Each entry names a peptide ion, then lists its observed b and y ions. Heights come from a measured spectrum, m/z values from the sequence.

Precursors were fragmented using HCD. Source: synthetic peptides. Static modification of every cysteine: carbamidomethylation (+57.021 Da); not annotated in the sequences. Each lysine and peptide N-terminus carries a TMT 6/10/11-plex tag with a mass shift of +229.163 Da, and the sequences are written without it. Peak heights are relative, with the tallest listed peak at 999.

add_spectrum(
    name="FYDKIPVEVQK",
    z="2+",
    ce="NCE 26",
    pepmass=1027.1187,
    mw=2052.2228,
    peak_mz=[376.276, 377.239, 504.334, 540.302, 603.403, 655.329, 699.958, 732.445, 757.471, 839.003, 839.484, 928.567, 1012.587, 1041.651, 1125.671, 1321.792, 1398.908, 1450.835, 1549.903, 1676.999, 1677.962],
    rel_int=[240, 40, 130, 50, 200, 440, 999, 100, 40, 140, 140, 779, 170, 110, 609, 90, 270, 110, 70, 50, 80],
    ion=["y1", "b1", "y2", "b2", "y3", "b3", "y8^2", "y4", "y9^2", "y10^2", "b10^2", "y6", "b4", "y7", "b5", "b7", "y8", "b8", "b9", "y10", "b10"]
)

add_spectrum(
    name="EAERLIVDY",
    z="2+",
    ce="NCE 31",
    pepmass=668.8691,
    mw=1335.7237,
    peak_mz=[182.081, 297.108, 358.200, 359.213, 414.742, 430.250, 471.285, 520.819, 559.292, 578.332, 778.446, 907.488, 941.562, 978.525, 1040.630, 1155.657],
    rel_int=[30, 40, 60, 30, 20, 10, 80, 100, 40, 999, 30, 10, 20, 50, 20, 10],
    ion=["y1", "y2", "b4^2", "b1", "b5^2", "b2", "b6^2", "b7^2", "b3", "b8^2", "y6", "y7", "b6", "y8", "b7", "b8"]
)

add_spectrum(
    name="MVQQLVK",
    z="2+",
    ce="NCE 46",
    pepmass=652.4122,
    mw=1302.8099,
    peak_mz=[361.211, 376.276, 460.279, 475.344, 588.338, 588.428, 716.396, 829.480, 844.545, 928.549, 943.614],
    rel_int=[999, 589, 420, 290, 380, 140, 360, 120, 30, 30, 40],
    ion=["b1", "y1", "b2", "y2", "b3", "y3", "b4", "b5", "y5", "b6", "y6"]
)

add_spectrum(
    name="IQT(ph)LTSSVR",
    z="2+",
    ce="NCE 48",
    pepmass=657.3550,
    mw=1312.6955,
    peak_mz=[175.119, 274.187, 343.254, 361.219, 448.251, 471.313, 549.299, 662.383],
    rel_int=[999, 120, 679, 80, 160, 300, 70, 130],
    ion=["y1", "y2", "b1", "y3", "y4", "b2", "y5", "y6"]
)

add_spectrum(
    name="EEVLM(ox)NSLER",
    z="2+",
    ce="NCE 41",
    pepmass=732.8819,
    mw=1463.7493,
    peak_mz=[175.119, 304.162, 359.213, 417.246, 488.255, 489.258, 504.278, 587.324, 618.321, 700.408, 847.443, 961.486, 1048.518],
    rel_int=[979, 80, 450, 100, 999, 100, 100, 919, 200, 779, 50, 20, 10],
    ion=["y1", "y2", "b1", "y3", "b2", "y8^2", "y4", "b3", "y5", "b4", "b5", "b6", "b7"]
)

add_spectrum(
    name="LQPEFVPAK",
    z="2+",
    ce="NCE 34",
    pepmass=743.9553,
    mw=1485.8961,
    peak_mz=[343.254, 376.276, 447.313, 471.313, 544.366, 568.366, 643.434, 697.408, 790.502, 844.477, 919.545, 943.545, 1016.598, 1111.635, 1144.656],
    rel_int=[759, 280, 30, 949, 999, 10, 90, 70, 50, 110, 20, 150, 250, 10, 20],
    ion=["b1", "y1", "y2", "b2", "y3", "b3", "y4", "b4", "y5", "b5", "y6", "b6", "y7", "b8", "y8"]
)

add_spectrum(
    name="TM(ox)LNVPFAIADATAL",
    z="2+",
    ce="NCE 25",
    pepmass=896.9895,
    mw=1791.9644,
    peak_mz=[203.139, 304.187, 375.224, 478.253, 490.251, 561.288, 591.337, 674.372, 705.380, 745.409, 804.449, 989.530, 1048.570, 1119.607, 1232.691, 1303.728, 1418.755, 1489.792],
    rel_int=[20, 40, 10, 10, 20, 30, 20, 10, 60, 60, 999, 50, 120, 340, 230, 80, 40, 30],
    ion=["y2", "y3", "y4", "b2", "y5", "y6", "b3", "y7", "b4", "y8", "b5", "y10", "b7", "b8", "b9", "b10", "b11", "b12"]
)

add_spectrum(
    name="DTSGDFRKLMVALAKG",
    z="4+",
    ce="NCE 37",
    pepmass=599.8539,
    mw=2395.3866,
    peak_mz=[345.197, 433.297, 446.245, 504.334, 564.697, 570.320, 590.298, 593.999, 617.418, 631.694, 655.373, 684.740, 688.456, 694.957, 705.325, 787.524, 890.495],
    rel_int=[30, 40, 10, 70, 999, 20, 10, 40, 40, 20, 10, 20, 50, 20, 420, 20, 10],
    ion=["b1", "y2", "b2", "y3", "y11^3", "b11^3", "b4", "b12^3", "y4", "b13^3", "b14^3", "y15^3", "y5", "y9^2", "b5", "y6", "b12^2"]
)

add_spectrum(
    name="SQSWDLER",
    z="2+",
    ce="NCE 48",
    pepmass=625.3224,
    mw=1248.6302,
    peak_mz=[175.119, 304.162, 317.202, 417.246, 445.261, 532.293, 718.352, 805.384, 833.399],
    rel_int=[999, 100, 280, 539, 290, 320, 60, 30, 360],
    ion=["y1", "y2", "b1", "y3", "b2", "b3", "y5", "y6", "b5"]
)

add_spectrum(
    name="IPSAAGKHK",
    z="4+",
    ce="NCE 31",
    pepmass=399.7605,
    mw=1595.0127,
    peak_mz=[257.171, 309.876, 333.555, 343.254, 357.234, 376.276, 407.589, 418.596, 435.800, 464.311, 499.829, 513.335, 527.339, 535.348, 542.350, 578.864, 598.376, 627.390],
    rel_int=[260, 120, 110, 569, 80, 999, 40, 200, 90, 589, 500, 220, 300, 200, 200, 120, 230, 50],
    ion=["y2^2", "y4^3", "y5^3", "b1", "y6^3", "y1", "b8^3", "y8^3", "y3^2", "y4^2", "y5^2", "y2", "b3", "y6^2", "b7^2", "y7^2", "b4", "y8^2"]
)

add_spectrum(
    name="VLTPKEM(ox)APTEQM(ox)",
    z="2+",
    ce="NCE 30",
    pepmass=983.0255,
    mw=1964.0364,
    peak_mz=[166.053, 294.112, 329.239, 423.154, 442.323, 524.202, 543.370, 563.865, 621.255, 637.383, 672.902, 692.292, 711.844, 721.428, 771.952, 818.910, 836.473, 839.327, 900.503, 997.681, 1126.724, 1273.759, 1344.796, 1422.681, 1523.728, 1636.812],
    rel_int=[90, 100, 859, 30, 659, 20, 999, 240, 480, 100, 450, 120, 60, 50, 200, 20, 709, 30, 869, 100, 200, 130, 300, 270, 100, 90],
    ion=["y1", "y2", "b1", "y3", "b2", "y4", "b3", "b6^2", "y5", "b7^2", "b8^2", "y6", "y10^2", "b9^2", "b10^2", "y12^2", "b11^2", "y7", "b12^2", "b5", "b6", "b7", "b8", "y10", "y11", "y12"]
)

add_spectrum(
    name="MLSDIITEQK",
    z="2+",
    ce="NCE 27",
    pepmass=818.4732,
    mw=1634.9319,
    peak_mz=[361.211, 376.276, 474.295, 504.334, 561.327, 633.377, 676.354, 734.425, 789.438, 847.509, 902.522, 960.593, 1003.570, 1075.620, 1132.612, 1162.652, 1260.671, 1275.736],
    rel_int=[559, 340, 480, 529, 190, 180, 999, 500, 410, 400, 300, 549, 100, 110, 170, 240, 70, 150],
    ion=["b1", "y1", "b2", "y2", "b3", "y3", "b4", "y4", "b5", "y5", "b6", "y6", "b7", "y7", "b8", "y8", "b9", "y9"]
)